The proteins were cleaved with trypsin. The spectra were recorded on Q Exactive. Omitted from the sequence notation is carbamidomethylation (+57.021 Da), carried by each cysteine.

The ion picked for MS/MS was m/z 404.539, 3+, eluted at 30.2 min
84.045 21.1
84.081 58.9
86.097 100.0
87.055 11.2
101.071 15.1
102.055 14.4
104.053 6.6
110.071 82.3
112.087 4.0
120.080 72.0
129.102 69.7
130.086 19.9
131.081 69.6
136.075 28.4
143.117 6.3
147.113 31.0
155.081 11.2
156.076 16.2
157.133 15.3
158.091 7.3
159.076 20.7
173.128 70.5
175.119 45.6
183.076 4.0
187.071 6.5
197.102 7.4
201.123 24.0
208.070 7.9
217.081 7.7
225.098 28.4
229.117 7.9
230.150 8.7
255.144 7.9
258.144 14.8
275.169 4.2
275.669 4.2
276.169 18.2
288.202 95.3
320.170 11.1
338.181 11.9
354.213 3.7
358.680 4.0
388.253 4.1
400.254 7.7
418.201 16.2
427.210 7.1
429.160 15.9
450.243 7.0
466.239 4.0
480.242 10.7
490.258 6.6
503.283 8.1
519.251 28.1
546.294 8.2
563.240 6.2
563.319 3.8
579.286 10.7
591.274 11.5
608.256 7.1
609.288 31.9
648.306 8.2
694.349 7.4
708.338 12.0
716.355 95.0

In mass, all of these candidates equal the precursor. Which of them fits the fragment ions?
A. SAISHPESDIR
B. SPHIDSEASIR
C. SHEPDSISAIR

Final answer: A, SAISHPESDIR. Looking at matched b and y ions, we get 8 for A, 3 for B and 4 for C.

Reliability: very strong, 99%
Assigned peaks:
imm. L/I	86.097
y2	288.202
y6	716.355
imm. H	110.071
internal-IS-28	173.128
a2	131.081
y1	175.119
internal-SH	225.098
b10(2+)	519.251
internal-IS	201.123
imm. E-18	84.045
b2	159.076
y7-18(2+)	418.201
internal-PESD	429.160
imm. E	102.055
internal-ISH	338.181
internal-ISH-18	320.170
internal-DI	229.117
internal-ES	217.081
internal-SH-28	197.102
y1-17	158.091
y7(2+)	427.210
y4	490.258
y6(2+)	358.680
imm. R-17	112.087